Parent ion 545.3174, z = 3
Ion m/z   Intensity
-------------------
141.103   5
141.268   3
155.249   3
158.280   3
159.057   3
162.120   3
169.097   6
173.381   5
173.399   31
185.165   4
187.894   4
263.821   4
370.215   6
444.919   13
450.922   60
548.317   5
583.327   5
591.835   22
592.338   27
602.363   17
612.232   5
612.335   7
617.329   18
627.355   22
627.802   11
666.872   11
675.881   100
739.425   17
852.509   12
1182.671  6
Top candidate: LGIPASGSVIHTLNVR (prob. 0.90)
Modified residues: none; Chemical formula: C72H124N22O21; Precursor error: -0.5 ppm; Share of listed intensity explained: 73%; Cleavages seen: 7 of 15; Species: Ferrimicrobium acidiphilum; Observed mass: 1632.930 Da; Cleavage: one end was not made by the enzyme; Order not shown by the fragments: L1-I3, G7-V9, T12-R16
Fragment annotation:
m/z 675.881: y13^2
m/z 450.922: y13^3
m/z 592.338: y11^2 13C
m/z 591.835: y11^2
m/z 627.355: y12^2
m/z 739.425: y6
m/z 602.363: y5
m/z 852.509: y7
m/z 666.872: y13-18^2
m/z 1182.671: y11
m/z 370.215: y6^2
m/z 169.097: PA internal
m/z 548.317: y10^2
m/z 583.327: y11-17^2
m/z 141.103: PA-28 internal

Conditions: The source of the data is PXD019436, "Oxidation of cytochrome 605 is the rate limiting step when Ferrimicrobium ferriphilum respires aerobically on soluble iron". Derived from Ferrimicrobium acidiphilum DSM 19497. Sample details: run type: fraction series; strain: DSM 19497; material: cells; fraction: basic reverse phase fraction 03. Peptides were generated by digestion with trypsin. Setup: Orbitrap Fusion, HCD.